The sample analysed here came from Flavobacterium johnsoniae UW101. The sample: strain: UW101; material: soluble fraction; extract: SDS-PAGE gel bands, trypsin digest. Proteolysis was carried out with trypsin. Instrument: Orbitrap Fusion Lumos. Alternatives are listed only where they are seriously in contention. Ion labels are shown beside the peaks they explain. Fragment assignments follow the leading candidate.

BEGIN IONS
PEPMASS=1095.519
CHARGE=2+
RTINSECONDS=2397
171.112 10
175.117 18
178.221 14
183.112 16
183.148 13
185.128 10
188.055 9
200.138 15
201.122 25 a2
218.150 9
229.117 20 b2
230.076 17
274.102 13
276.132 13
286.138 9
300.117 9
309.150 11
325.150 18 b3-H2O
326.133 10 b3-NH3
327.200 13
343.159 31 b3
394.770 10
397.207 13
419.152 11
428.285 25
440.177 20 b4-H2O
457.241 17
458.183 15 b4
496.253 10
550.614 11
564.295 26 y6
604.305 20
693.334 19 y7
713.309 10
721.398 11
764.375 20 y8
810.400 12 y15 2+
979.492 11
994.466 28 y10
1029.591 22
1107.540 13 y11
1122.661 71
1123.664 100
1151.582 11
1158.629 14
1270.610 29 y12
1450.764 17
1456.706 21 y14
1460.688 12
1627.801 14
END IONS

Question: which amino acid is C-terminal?
That is lysine (K).

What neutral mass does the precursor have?
2189.023 Da = 2 × (m/z − 1.00728).

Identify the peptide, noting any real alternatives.
EVNDLYSVYITEAEGTTGTK
Posterior probability: 99%
Competing matches: -

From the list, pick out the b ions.
b2, b3 and b4.

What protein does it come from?
DUF4407 domain-containing protein (Fjoh_1369, A5FK71), residues 169 to 188.

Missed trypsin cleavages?
No missed sites.

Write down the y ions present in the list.
y6, y7, y8, y10, y11, y12, y14 and y15.